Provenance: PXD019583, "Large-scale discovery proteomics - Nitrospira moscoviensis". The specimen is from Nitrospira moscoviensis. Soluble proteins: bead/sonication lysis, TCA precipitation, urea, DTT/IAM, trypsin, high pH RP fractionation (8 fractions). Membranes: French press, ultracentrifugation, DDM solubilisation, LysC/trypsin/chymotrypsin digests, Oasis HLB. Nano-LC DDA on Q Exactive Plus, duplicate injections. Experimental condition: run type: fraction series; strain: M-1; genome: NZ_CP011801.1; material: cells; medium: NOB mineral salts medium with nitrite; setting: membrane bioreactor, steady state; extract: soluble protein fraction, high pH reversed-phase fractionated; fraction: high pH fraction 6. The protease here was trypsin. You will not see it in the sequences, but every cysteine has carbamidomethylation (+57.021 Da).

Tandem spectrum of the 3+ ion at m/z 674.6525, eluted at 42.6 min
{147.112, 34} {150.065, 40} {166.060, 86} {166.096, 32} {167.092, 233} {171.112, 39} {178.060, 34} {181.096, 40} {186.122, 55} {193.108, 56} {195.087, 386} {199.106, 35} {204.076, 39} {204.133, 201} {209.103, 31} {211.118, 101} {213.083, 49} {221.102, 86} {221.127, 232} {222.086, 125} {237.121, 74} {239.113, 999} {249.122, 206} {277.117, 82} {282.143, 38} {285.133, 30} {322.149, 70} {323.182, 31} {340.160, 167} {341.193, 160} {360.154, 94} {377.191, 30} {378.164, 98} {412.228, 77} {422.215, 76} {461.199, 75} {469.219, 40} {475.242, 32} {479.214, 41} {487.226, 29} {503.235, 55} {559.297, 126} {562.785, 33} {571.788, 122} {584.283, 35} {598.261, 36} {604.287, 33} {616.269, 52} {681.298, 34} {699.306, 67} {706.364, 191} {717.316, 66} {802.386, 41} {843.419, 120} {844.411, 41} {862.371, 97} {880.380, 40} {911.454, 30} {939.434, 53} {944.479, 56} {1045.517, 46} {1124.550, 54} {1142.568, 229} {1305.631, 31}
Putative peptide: THTFETYPTTHFFAHGK [confident, 99%]
Modified residues: none
Molecular formula: C95H128N24O26
Bonds covered: 14 of 16
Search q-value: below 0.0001
Protein match: Putative Thioredoxin (NITMOv2_4333, A0A0K2GIL5)
Measured neutral mass: 2020.936 Da
Stretches of unproven order: T1-H2
Ions assigned: 239.113 [b2] | 195.087 [int HG] | 167.092 [int HG-CO] | 221.127 [int TF-CO] | 1142.568 [y10] | 249.122 [int TF] | 204.133 [y2] | 706.364 [y6] | 340.160 [b3] | 341.193 [y3] | 559.297 [y5] | 571.788 [y10++] | 843.419 [y7] | 211.118 [a2] | 378.164 [int TFE] | 862.371 [b7-H2O] | 360.154 [int TFE-H2O] | 221.102 [b2-H2O] | 277.117 [int FE] | 412.228 [y4] | 422.215 [y7++] | 322.149 [b3-H2O] | 699.306 [b6-H2O] | 717.316 [b6] | 503.235 [int HFFA] | 186.122 [y2-H2O] | 1124.550 [y10-H2O] | 616.269 [b5] | 1045.517 [y9] | 479.214 [int TFET] | 469.219 [b4-H2O] | 181.096 [int PT-H2O] | 880.380 [b7] | 171.112 [int PT-CO] | 598.261 [b5-H2O] | 199.106 [int PT] | 584.283 [int PTTHF] | 147.112 [y1] | 562.785 [y10-H2O++] | 209.103 [int AH] | 323.182 [y3-H2O] | 1305.631 [y11] | 285.133 [int HF] | 487.226 [b4]